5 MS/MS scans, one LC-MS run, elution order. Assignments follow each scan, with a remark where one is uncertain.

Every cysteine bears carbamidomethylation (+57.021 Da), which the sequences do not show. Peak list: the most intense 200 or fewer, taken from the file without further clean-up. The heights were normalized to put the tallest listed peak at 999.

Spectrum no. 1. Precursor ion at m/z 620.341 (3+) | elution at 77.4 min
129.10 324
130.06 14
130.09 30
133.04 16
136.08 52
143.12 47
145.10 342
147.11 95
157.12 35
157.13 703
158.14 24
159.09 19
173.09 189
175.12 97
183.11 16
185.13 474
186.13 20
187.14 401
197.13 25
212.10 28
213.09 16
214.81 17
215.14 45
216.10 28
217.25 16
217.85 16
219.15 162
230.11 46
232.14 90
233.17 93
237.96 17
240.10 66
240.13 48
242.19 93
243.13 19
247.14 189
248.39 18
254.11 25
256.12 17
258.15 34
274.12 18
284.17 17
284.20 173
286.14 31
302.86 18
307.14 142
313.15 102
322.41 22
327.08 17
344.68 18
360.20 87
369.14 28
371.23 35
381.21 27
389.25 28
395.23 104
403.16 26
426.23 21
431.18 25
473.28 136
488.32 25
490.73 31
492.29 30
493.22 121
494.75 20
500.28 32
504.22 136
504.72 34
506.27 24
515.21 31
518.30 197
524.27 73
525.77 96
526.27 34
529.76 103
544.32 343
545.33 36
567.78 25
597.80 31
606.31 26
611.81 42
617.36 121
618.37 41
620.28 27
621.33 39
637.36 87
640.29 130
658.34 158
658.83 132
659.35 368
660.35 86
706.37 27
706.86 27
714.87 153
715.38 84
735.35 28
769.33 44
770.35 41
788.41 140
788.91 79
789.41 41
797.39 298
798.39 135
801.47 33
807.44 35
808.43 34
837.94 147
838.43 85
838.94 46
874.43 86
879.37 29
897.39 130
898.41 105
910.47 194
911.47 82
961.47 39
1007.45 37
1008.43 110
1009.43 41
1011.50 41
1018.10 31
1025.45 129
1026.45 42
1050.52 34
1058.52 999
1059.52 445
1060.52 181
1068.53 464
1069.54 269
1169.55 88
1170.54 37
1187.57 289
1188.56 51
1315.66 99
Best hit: AIVFIKEPSSQDALQGR, confident, 99%
Protein match: Inactive tyrosine-protein kinase 7 (Ptk7, Q8BKG3) | Order taken from the database: A1-I2, I5-K6, S10-Q11
Ion assignments:
157.13  a2
158.14  a2 isotope
175.12  y1
185.13  b2
186.13  b2 isotope
216.10  int SQ
219.15  int VF-CO
232.14  y2
240.13  int KE-H2O
242.19  int IK
247.14  int VF
258.15  int KE
284.20  b3
360.20  y3
371.23  int IKE
389.25  int FIK
473.28  y4
488.32  int VFIK
515.21  int PSSQD
518.30  int FIKE
529.76  y10++
544.32  y5
545.33  y5 isotope
659.35  y6
660.35  y6 isotope
706.37  y13-NH3++
714.87  y13++
715.38  y13++ isotope
788.41  y14++
788.91  y14++ isotope
789.41  y14++ 2nd isotope
837.94  y15++
874.43  y8
961.47  y9
1058.52  y10
1059.52  y10 isotope
1060.52  y10 2nd isotope
1169.55  y11-H2O
1170.54  y11-NH3
1187.57  y11
1188.56  y11 isotope

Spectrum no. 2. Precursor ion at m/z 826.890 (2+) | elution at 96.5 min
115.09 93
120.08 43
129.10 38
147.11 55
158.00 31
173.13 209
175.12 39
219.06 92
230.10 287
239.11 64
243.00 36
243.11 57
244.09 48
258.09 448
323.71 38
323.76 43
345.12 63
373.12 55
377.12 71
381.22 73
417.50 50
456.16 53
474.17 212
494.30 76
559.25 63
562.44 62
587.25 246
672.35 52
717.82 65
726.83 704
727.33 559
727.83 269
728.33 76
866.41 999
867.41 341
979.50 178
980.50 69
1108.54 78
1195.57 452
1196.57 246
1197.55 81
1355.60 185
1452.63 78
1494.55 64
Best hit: SLPCSELPCDLSFK, confident, 99%
Protein match: Reticulon-4 (Rtn4, Q99P72) | Order taken from the database: S1-L2, P8-D10, S12-F13
Ion assignments:
120.08  F immonium
129.10  y1-H2O
147.11  y1
173.13  a2
230.10  int PC-CO
258.09  int PC
345.12  int PCS
373.12  int PCD
377.12  int CSE
381.22  y3
474.17  int PCSE
494.30  y4
587.25  int PCSEL
717.82  y12-H2O++
726.83  y12++
727.33  y12++ isotope
727.83  y12++ 2nd isotope
728.33  y12++ 3rd isotope
866.41  y7
867.41  y7 isotope
979.50  y8
980.50  y8 isotope
1108.54  y9
1195.57  y10
1196.57  y10 isotope
1355.60  y11
1452.63  y12

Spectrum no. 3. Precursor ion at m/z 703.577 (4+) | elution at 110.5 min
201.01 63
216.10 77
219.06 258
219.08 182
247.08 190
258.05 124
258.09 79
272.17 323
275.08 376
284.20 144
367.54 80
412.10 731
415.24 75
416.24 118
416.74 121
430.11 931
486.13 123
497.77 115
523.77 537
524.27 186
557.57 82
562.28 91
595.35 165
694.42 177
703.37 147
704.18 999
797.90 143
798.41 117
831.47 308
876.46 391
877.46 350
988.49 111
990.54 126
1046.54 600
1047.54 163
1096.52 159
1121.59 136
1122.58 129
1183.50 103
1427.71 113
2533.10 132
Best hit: NCTTGSTNPFHWGEVEYHVISTFK, probable, 90%
Protein match: Fatty acyl-CoA reductase 1 (Far1, Q922J9) | Order taken from the database: N1-C2, T3-N8, P9-H11, W12-V15, I20-K24
Ion assignments:
258.05  b2-NH3
275.08  b2
416.24  y7++
497.77  y8++
562.28  y9++
595.35  y5
694.42  y6
797.90  y13++
831.47  y7
988.49  y16++

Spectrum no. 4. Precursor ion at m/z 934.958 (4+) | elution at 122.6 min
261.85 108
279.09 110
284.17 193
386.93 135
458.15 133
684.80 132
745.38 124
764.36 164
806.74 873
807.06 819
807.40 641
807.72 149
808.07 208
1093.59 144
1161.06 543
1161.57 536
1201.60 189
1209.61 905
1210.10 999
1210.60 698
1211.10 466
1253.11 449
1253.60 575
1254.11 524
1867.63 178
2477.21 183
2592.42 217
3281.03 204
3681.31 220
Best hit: QALLTDPCMSLSPPCFTEEDRFSLEALQTIHK as its M+2 isotope, possible, 60%
Ion assignments:
284.17  y2
806.74  y20+++
807.06  y20+++ isotope
807.40  y20+++ 2nd isotope
1161.06  y19++
1161.57  y19++ isotope
1209.61  y20++
1210.10  y20++ isotope
1210.60  y20++ 2nd isotope
1211.10  y20++ 3rd isotope
1253.11  y21++

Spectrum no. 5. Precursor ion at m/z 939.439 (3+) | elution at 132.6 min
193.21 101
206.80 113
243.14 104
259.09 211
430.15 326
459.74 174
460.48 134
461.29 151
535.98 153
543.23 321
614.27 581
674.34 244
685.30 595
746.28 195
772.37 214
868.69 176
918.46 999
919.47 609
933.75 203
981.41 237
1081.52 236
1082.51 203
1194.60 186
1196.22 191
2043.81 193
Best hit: SLSTFMNAMTASDYTIYPFSTQNPK as its M+1 isotope, possible, 55%
Ion assignments:
459.74  y8++
674.34  y6
918.46  y8
919.47  y8 isotope
1081.52  y9
1082.51  y9 isotope
1194.60  y10

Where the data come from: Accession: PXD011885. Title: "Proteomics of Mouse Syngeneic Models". Sample species: Mus musculus. Sample details: strain: 4T1; tumor type: breast cancer; extract: membrane-enriched fraction. Digestion protease: trypsin. Acquisition details: instrument Q Exactive, fragmentation HCD.